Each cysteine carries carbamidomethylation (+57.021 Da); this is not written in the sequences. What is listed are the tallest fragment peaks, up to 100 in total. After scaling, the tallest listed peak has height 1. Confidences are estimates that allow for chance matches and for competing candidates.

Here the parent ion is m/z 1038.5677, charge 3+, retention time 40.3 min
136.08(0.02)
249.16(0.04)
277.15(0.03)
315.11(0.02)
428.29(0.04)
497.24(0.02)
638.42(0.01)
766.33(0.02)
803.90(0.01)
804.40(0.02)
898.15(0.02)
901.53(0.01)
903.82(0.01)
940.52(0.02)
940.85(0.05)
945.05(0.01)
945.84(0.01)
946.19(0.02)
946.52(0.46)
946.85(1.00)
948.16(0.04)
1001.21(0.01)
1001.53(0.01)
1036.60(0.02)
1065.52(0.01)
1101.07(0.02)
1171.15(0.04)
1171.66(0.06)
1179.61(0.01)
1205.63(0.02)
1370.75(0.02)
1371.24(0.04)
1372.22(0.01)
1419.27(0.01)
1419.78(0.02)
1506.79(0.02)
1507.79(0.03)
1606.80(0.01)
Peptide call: LYPPSNTPGDALSPGGGLRPNGQTKPLPALK [60%]
Observed mass: 3112.681 Da
Fragment annotation: 1171.66: y24^2 M+1; 1371.24: y28^2 M+1; 428.29: y4; 1171.15: y24^2; 249.16: a2; 277.15: b2; 1419.78: y29^2 M+1; 136.08: imm. Y; 1370.75: y28^2; 1036.60: y21^2; 638.42: y6; 1419.27: y29^2

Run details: Biological source: Homo sapiens. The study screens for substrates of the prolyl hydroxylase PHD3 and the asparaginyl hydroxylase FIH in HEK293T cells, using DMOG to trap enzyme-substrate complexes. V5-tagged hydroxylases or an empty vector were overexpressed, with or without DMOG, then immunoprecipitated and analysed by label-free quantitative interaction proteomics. Conditions of this sample: strain: HEK293T; medium: DMEM with 10% fetal calf serum and 2 mM glutamine; method: Q Exactive, HCD, label-free. Fragmentation technique: HCD.